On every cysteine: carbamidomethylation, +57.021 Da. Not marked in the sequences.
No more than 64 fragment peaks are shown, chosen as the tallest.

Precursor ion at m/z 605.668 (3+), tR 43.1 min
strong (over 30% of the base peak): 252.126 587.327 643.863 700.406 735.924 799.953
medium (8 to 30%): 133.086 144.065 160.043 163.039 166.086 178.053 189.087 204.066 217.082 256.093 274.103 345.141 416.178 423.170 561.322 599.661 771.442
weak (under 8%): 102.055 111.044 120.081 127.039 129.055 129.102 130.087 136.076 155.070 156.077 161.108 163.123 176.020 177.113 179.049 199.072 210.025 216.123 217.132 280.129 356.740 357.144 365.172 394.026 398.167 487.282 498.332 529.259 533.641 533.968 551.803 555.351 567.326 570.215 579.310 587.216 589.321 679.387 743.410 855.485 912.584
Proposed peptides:
* DTGAALLAESRAEKNRL: 90%
Molecular formula: C75H131N25O27 | Calculated mass: 1813.9646 Da | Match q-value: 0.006 | From protein: Sulfhydryl oxidase 1 (QSOX1, O00391) | Location: 646-662 | Taxon: Homo sapiens | Observed mass: 1813.982 Da | Stretches of unproven order: D1-T2, L7-A8, S10-L17
Assignments: 102.06: immonium E, 189.09: a2, 199.07: b2-18, 217.08: b2, 256.09: b3-18, 274.10: b3, 345.14: b4, 398.17: b5-18, 416.18: b5, 487.28: y8^2, 529.26: b6, 533.64: y15^3, 551.80: y9^2, 599.66: p-18^3, 643.86: y11^2, 700.41: y12^2, 735.92: y13^2, 771.44: y14^2, 799.95: y15^2

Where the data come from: The specimen is from Homo sapiens. Conditions of this sample: genotype: CPE knockout. The peptides were not produced by a protease digestion step. The instrument in this experiment was Orbitrap Exploris 480.